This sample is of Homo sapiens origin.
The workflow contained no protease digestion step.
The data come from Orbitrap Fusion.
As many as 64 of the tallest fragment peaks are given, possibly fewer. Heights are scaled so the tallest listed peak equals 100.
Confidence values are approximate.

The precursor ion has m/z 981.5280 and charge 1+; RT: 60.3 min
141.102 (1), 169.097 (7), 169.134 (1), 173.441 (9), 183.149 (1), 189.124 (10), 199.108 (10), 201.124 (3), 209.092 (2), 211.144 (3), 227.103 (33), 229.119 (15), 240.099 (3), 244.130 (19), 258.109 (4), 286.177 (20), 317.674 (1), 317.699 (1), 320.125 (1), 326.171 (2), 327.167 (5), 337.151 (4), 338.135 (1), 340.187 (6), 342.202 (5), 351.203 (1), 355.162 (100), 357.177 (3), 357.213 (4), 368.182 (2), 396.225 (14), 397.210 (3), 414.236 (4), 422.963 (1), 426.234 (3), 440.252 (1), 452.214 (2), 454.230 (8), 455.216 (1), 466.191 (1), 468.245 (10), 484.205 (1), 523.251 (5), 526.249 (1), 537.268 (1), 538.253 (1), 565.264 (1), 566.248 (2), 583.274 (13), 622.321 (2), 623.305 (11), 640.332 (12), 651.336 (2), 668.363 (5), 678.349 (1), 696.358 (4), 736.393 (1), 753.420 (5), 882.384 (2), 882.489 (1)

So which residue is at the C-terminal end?
Valine (V).

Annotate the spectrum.
m/z 189.12: y2
m/z 201.12: a2
m/z 229.12: b2
m/z 286.18: y3
m/z 337.15: int(PEQ-H2O)
m/z 340.19: int(ELP)
m/z 342.20: b3
m/z 355.16: int(PEQ)
m/z 396.23: y4-H2O
m/z 397.21: y4-NH3
m/z 414.24: y4
m/z 452.21: int(PEQP)
m/z 468.25: int(LPEQ)
m/z 523.25: int(PEQPA)
m/z 526.25: y5-NH3
m/z 622.32: y6-H2O
m/z 623.31: y6-NH3
m/z 640.33: y6
m/z 668.36: a6
m/z 678.35: b6-H2O
m/z 696.36: b6
m/z 736.39: y7-NH3
m/z 753.42: y7

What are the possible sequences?
- VELPEQPAV (99%)

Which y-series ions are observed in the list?
y2, y3, y4, y6 and y7.

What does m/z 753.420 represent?
The annotation at m/z 753.420 is y7, which stands for the last 7 residues (LPEQPAV), charge 1+.